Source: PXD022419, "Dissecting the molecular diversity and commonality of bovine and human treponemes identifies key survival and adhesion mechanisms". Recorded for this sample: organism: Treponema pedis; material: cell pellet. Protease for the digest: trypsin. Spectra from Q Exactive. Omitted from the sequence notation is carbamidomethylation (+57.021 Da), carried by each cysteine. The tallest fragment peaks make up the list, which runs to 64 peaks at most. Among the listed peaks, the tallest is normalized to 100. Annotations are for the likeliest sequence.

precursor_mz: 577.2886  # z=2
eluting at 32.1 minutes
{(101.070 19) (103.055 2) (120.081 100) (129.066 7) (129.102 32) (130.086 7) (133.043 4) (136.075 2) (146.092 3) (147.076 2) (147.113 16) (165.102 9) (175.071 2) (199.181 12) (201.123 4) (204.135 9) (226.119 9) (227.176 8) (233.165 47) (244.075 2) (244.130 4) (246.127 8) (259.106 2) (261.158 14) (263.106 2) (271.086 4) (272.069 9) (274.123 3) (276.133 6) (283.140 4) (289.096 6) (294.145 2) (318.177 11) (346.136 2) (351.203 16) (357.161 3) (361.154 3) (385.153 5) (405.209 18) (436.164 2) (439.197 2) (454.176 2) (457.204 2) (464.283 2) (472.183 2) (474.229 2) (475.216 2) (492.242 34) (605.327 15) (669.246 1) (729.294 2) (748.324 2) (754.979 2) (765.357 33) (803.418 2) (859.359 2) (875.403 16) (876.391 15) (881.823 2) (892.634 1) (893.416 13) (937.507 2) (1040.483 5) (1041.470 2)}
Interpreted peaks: 147.113 = y(1) +K; 318.177 = y(3) +GN; 405.209 = y(4) +S; 492.242 = y(5) +S; 605.327 = y(6) +I; 765.357 = y(7) +C; 1040.483 = y(9) +FQ; 261.158 = b(2) +LF; 893.416 = b(8); 129.102 = y(1)-H2O; 130.086 = y(1)-NH3; 244.130 = y(2)-NH3; 474.229 = y(5)-H2O; 475.216 = y(5)-NH3; 748.324 = y(7)-NH3; 875.403 = b(8)-H2O; 876.391 = b(8)-NH3; 233.165 = a(2); 147.076 = internal SS-CO; 175.071 = internal SS; 201.123 = internal IS; 246.127 = internal CI-CO; 259.106 = internal SGN; 274.123 = internal CI; 276.133 = internal FQ; 289.096 = internal QC; 346.136 = internal SSGN; 361.154 = internal CIS; 436.164 = internal FQC; 101.070 = immonium Q; 120.081 = immonium F; 133.043 = immonium C(cam)
Plausible peptides:
  LFQCISSGNK	99%
Molecular formula: C49H80N14O16S
Precursor mass error: +2.5 ppm
Share of listed intensity explained: 77%
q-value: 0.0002
Observed mass: 1152.563 Da
Residues whose order the peaks leave open: none